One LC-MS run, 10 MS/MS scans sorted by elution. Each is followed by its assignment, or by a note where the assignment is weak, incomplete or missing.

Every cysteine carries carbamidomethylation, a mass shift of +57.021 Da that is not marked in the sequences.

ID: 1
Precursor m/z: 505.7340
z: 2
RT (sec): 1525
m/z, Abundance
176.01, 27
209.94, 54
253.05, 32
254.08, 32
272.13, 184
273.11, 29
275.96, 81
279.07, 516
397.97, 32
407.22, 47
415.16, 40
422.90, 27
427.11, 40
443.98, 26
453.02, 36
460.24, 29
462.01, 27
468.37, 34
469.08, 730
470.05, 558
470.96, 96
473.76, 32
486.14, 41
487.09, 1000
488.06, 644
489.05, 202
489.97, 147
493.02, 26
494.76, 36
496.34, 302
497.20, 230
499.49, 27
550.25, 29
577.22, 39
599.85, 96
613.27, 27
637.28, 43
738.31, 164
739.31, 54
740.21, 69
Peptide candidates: {"VDGTSYDPR at M+1": "65%"}
Identified fragments: 272.13 b3 or y2 | 275.96 y4²⁺ | 460.24 b5 | 496.34 p-H2O²⁺ | 550.25 y4 | 637.28 y5 | 738.31 y6 or b7

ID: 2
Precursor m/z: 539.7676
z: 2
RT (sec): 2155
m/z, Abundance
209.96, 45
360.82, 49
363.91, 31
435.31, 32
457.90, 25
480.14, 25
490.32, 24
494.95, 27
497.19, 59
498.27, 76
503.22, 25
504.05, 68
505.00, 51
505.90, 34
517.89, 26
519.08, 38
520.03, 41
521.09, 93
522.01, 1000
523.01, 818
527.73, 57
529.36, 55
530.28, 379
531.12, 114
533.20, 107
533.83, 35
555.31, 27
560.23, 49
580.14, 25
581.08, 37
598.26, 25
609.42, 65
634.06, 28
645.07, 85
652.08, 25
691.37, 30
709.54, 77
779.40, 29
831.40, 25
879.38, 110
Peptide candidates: unidentified

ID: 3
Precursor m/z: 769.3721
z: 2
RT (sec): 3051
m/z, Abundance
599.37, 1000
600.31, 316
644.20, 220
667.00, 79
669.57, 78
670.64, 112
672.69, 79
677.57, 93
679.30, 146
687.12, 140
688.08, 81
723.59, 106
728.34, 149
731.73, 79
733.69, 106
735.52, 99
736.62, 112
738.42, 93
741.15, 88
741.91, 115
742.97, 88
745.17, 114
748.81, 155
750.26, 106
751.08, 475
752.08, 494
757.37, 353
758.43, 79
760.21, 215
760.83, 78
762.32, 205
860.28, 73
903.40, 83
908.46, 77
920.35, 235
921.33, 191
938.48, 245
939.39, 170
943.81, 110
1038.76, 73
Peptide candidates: {"ELGSCDLYPQNLK at M+1": "60%"}
Identified fragments: 599.37 y5 | 600.31 y5 iso1 | 644.20 b6-H2O | 757.37 b7-H2O | 758.43 b7-H2O iso1 | 760.21 p-H2O²⁺ | 762.32 y6 | 920.35 b8-H2O | 938.48 b8 | 939.39 b8 iso1

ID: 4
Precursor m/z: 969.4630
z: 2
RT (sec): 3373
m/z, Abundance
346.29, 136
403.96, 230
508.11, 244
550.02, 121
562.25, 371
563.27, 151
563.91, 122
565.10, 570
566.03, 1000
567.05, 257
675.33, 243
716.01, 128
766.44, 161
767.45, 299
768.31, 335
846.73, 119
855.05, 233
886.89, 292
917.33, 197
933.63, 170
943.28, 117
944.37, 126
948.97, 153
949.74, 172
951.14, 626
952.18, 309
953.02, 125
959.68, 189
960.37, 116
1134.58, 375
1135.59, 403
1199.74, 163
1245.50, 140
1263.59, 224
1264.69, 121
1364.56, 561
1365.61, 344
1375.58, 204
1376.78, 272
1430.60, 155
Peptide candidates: {"TQETLTEGCELISEAQK at M+1": "90%"}
Intensity explained: 30%
Identified fragments: 346.29 y3 | 562.25 y5 | 563.27 y5 iso1 | 675.33 y6 | 917.33 y8 | 1134.58 y10 | 1245.50 b11-NH3 or y11-H2O | 1263.59 y11 | 1264.69 y11 iso1 | 1364.56 y12 | 1365.61 y12 iso1 | 1375.58 b12

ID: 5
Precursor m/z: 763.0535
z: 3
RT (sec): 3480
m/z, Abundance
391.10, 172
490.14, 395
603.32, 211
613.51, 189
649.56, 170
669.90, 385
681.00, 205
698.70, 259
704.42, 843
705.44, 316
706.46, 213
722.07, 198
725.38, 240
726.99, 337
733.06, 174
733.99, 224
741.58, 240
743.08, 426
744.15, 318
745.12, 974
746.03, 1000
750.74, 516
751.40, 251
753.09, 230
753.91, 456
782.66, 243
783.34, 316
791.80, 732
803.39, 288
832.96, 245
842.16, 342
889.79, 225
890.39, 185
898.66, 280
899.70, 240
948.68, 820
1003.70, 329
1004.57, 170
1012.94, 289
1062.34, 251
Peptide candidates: {"LQPHGEALTFEDGSVTLVESR at M+2": "99%"}
Intensity explained: 39%
Identified fragments: 391.10 y3 | 490.14 y4 | 603.32 y5 | 669.90 y12²⁺ or b12²⁺ | 698.70 b13²⁺ | 704.42 y6 | 705.44 y6 iso1 | 741.58 b14²⁺ | 791.80 b15²⁺ | 803.39 y7 | 832.96 b16-H2O²⁺ | 842.16 b16²⁺ | 890.39 y8 | 898.66 b17²⁺ | 1012.94 b19²⁺ | 1062.34 y10

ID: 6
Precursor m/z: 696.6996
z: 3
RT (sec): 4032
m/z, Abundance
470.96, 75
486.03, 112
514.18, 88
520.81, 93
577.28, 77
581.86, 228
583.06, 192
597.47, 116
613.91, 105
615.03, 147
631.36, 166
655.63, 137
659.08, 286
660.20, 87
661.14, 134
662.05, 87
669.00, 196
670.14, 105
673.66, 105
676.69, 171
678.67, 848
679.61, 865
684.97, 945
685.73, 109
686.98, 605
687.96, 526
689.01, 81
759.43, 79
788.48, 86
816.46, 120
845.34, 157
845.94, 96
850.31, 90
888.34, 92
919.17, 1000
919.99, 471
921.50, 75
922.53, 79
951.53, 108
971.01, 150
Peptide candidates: {"LHFDQFIEQLKPSDLEK at M+1": "90%"}
Intensity explained: 16%
Identified fragments: 816.46 y7 | 845.34 y14²⁺ | 850.31 b14²⁺ | 919.17 y15²⁺ | 971.01 b16²⁺

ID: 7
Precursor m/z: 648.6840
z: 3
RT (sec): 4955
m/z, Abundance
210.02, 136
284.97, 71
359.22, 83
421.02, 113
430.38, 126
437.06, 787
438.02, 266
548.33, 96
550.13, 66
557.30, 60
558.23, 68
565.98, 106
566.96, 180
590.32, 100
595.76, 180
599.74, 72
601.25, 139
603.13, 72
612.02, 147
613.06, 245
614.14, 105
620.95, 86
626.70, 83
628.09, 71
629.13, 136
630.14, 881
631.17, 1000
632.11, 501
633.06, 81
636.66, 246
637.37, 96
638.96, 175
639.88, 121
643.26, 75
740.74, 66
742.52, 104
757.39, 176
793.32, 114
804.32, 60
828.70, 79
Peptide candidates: {"GTPGFSGADLANLVNVAALR at M+1": "60%"}
Identified fragments: 359.22 y3 | 430.38 y4 | 601.25 b13²⁺ | 643.26 y6 | 742.52 y7 or y15²⁺ | 757.39 b16²⁺ | 793.32 b17²⁺ | 828.70 b18²⁺

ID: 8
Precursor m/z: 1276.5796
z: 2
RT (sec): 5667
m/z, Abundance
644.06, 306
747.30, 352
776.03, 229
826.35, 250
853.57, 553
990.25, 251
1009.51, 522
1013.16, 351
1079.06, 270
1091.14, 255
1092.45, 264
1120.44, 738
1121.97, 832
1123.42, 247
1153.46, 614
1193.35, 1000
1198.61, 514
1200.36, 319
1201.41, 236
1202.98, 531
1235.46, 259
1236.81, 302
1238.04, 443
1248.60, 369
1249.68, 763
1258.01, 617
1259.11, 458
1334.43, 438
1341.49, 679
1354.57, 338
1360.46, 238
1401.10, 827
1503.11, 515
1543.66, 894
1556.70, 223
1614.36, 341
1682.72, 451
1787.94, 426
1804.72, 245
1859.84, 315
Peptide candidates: {"DSQNTFAMLTTFNEVDMTNLMK at M+1": "60%"}
Identified fragments: 747.30 b7-NH3 | 990.25 b9-H2O | 1092.45 b10-NH3 | 1341.49 y11 | 1543.66 y13 | 1787.94 y15

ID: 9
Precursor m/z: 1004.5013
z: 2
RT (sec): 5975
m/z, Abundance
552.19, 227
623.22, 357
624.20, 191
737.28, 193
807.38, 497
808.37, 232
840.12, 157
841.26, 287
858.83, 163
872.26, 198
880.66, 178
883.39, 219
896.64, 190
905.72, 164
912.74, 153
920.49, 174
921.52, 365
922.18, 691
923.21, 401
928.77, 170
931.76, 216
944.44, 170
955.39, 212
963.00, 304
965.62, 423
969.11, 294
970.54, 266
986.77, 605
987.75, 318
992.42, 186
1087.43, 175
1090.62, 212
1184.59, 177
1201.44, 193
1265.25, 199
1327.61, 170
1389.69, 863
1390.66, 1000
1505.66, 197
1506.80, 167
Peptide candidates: {"LFEIDPDGTVLALADMMR at M+1": "85%"}
Intensity explained: 26%
Identified fragments: 552.19 y4 | 623.22 y5 | 624.20 y5 iso1 | 807.38 y7 | 808.37 y7 iso1 | 920.49 y8 | 970.54 b9-H2O | 1087.43 b10 | 1389.69 y13

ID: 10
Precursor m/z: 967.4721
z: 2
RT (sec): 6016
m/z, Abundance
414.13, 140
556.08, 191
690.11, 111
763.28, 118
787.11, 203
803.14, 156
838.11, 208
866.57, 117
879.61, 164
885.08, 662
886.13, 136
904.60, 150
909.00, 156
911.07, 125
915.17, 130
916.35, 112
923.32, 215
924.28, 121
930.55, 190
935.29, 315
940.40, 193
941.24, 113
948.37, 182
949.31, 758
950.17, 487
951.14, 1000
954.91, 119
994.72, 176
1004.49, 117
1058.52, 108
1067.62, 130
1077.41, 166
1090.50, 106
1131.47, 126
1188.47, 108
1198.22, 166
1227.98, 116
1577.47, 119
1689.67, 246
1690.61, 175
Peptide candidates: {"DPGAAMM[Oxidation]LAELAMEAGLPK at M+2": "15%", "DPGAAM[Oxidation]MLAELAMEAGLPK at M+2": "10%", "ATLEAATAHGGSSQRSFDK": "10%"}
Identified fragments (top candidate): 414.13 y4 | 690.11 b7 | 803.14 b8 | 909.00 y18²⁺ | 1058.52 y10

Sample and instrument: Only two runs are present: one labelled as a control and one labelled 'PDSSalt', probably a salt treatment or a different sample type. Proteins were digested with trypsin. Ion dissociation was performed by CID. Fragment masses are of low resolution, good to about 0.5 m/z.